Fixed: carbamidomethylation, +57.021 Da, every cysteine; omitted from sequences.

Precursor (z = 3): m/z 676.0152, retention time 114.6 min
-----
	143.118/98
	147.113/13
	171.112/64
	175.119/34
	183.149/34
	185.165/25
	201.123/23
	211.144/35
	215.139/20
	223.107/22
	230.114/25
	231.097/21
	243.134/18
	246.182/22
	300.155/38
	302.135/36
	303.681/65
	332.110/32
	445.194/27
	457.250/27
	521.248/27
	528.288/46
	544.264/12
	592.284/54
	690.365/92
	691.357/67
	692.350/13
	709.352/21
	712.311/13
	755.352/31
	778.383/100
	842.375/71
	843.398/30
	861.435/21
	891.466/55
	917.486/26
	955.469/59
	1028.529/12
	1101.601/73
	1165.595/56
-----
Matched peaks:
- 778.38: y7-CH4SO
- 143.12: a2
- 1101.60: y10-CH4SO
- 842.38: y7
- 171.11: b2
- 955.47: y8
- 1165.60: y10
- 891.47: y8-CH4SO
- 592.28: y5
- 528.29: y5-CH4SO
- 300.16: b3
- 302.14: internal TEA
- 175.12: y1
- 755.35: y6
- 521.25: y4
- 457.25: y4-CH4SO
- 861.44: b8
- 692.35: y12 2+
Top candidate: GIELTEAFPIISYAQAM(ox)R - confident
Elemental formula: C91H144N22O28S
Calculated mass: 2025.0241 Da
Error: -0.2 ppm
Protein match: Aspartate--tRNA(Asp/Asn) ligase (aspS1, Q8DSG3)
Neutral mass: 2025.024 Da

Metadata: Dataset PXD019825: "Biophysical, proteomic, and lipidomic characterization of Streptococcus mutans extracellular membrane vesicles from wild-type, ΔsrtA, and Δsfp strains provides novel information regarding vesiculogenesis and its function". The analysed material came from Streptococcus mutans serotype C. The sample: material: cytoplasmic membrane; medium: Terleckyj defined medium; genotype: wild type. Cleavage enzyme: trypsin. Run on Q Exactive HF.